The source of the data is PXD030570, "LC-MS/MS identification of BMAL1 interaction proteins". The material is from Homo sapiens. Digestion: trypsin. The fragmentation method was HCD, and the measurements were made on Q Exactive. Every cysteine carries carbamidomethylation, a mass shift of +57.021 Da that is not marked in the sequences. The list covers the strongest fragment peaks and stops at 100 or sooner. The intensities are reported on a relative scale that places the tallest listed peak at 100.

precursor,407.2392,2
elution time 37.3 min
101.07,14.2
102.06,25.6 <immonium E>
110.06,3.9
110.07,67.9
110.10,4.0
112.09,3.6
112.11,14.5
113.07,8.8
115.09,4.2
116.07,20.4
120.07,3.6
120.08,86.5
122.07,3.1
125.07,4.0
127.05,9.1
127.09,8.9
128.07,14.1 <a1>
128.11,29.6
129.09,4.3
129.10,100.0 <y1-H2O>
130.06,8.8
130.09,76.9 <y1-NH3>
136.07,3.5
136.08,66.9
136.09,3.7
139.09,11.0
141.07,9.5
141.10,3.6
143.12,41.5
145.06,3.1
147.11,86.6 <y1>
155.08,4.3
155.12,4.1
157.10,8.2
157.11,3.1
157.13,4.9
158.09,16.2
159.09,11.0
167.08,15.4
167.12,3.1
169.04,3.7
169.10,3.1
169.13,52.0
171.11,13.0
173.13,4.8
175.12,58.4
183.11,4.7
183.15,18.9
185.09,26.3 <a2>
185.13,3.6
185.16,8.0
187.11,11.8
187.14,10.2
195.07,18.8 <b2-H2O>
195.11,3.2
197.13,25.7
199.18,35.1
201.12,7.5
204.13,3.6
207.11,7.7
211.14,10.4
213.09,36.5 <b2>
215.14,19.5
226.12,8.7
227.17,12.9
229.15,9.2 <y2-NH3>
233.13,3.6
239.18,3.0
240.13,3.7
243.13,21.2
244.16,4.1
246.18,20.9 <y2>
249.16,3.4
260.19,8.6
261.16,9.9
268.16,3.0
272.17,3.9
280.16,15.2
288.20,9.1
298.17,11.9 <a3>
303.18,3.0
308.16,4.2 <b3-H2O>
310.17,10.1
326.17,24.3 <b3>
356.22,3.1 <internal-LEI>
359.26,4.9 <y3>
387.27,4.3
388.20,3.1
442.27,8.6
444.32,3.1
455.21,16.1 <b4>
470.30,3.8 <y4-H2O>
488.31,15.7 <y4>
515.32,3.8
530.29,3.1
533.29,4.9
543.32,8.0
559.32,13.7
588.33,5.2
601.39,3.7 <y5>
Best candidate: (+26)-EGLEIVK
Estimated probability: 85%
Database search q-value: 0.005
Taxon: Homo sapiens